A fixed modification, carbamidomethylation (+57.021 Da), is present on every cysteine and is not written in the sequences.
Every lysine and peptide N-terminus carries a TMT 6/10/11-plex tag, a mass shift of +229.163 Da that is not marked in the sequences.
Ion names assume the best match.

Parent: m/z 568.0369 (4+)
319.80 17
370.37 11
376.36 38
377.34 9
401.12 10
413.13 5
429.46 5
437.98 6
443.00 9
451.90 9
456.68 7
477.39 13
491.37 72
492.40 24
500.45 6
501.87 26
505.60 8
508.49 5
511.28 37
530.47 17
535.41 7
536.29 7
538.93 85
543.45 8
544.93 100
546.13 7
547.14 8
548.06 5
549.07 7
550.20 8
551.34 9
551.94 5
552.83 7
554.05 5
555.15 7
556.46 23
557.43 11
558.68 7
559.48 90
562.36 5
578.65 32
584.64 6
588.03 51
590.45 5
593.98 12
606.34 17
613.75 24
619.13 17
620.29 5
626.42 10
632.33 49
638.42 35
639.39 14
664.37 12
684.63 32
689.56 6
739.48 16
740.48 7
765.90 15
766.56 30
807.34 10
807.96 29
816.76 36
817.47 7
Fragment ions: 544.93 b12³⁺, 491.37 y2, 632.33 b14³⁺, 376.36 y1, 511.28 b11³⁺, 816.76 b12²⁺, 638.42 y3, 684.63 b10²⁺, 492.40 y2 iso1, 319.80 y3²⁺, 619.13 b9²⁺ or y13³⁺, 739.48 y4, 765.90 b11²⁺, 639.39 y3 iso1, 593.98 b13³⁺, 370.37 y4²⁺ or b8³⁺, 377.34 y1 iso1, 451.90 y5²⁺, 740.48 y4 iso1
Candidate sequences: {"ANANHHSFQMYTFDK": 0.99}
PTMs: only the fixed ones; Precursor error: +1.5 ppm; Explained intensity: 45%; Cleavages seen: 5 of 14; Species: Homo sapiens; Stretches of unproven order: A1-M10

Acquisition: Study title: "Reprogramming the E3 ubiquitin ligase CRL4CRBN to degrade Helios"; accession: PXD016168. Organism of origin: Homo sapiens. The sample: run type: fraction series; strain: Jurkat; material: cells; health: T-cell acute lymphoblastic leukemia cell line; time: 4 hours; tmt channels: vehicle (DMSO) x3, ALV1 1 µM, ALV2 1 µM; fraction: 9. Protein digestion was performed with trypsin. Instrument: Orbitrap Fusion Lumos, CID. Expect fragment mass errors of up to 0.5 m/z.